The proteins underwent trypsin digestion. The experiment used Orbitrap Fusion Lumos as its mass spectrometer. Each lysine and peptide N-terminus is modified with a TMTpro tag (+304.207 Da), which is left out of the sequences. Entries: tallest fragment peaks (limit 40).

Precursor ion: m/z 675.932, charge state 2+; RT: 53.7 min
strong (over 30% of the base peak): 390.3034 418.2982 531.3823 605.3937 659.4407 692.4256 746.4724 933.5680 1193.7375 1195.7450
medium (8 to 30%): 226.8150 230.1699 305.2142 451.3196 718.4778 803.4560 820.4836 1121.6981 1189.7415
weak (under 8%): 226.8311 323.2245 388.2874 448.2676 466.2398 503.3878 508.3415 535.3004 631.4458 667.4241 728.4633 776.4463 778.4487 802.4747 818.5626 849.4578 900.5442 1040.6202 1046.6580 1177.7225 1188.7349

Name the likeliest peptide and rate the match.
IIQSPGK, confident

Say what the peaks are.
451.3196 is y1 | 508.3415 is y2 | 605.3937 is y3 | 692.4256 is y4 | 820.4836 is y5 | 933.5680 is y6 | 418.2982 is b1 | 531.3823 is b2 | 659.4407 is b3 | 746.4724 is b4 | 900.5442 is b6 | 802.4747 is y5-H2O | 803.4560 is y5-NH3 | 728.4633 is b4-H2O | 390.3034 is a1 | 503.3878 is a2 | 631.4458 is a3 | 718.4778 is a4 | 667.4241 is prec-NH3++ | 305.2142 is cleaved tag